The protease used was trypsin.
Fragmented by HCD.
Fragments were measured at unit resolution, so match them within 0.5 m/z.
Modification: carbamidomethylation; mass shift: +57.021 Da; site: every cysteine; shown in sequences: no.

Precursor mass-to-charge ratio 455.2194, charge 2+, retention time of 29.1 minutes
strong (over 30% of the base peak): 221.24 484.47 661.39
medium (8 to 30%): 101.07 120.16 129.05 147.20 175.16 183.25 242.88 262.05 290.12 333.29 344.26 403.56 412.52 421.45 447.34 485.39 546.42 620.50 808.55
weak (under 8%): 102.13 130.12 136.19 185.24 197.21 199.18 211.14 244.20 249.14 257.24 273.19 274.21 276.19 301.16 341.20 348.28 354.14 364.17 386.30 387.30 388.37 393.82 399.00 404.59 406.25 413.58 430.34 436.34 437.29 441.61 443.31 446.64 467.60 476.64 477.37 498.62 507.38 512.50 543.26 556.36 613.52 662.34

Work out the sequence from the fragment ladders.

Neutral precursor mass: 908.424 Da, from m/z 455.2194 at charge 2+.

With water plus a proton (19.018) as the starting point, the y ladder from the C-terminus reads:
y1 147.20: +128.18 = K/Q
y2 276.19: +128.99 = E
y3 333.29: +57.10 = G
y4 447.34: +114.05 = N
y5 546.42: +99.08 = V
y6 661.39: +114.97 = D
y7 808.55: +147.16 = F
Whole peptide (MH+) minus the last y ion: 100.88 = T

For the b series, read from the N-terminus and start from a proton (1.007):
b2 249.14: +248.13 = perhaps F + T, or M(+15.99) + T (order unknown)
b3 364.17: +115.03 = D

Peptide: TFDVNGEK | calculated mass: 908.424 Da. Note that the steps do not separate K from Q.

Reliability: 0.99
Fragment matches: 120.16 (imm F), 147.20 (y1), 221.24 (a2), 249.14 (b2), 276.19 (y2), 333.29 (y3), 364.17 (b3), 430.34 (y4-NH3), 447.34 (y4), 546.42 (y5), 661.39 (y6), 662.34 (y6 M+1), 808.55 (y7)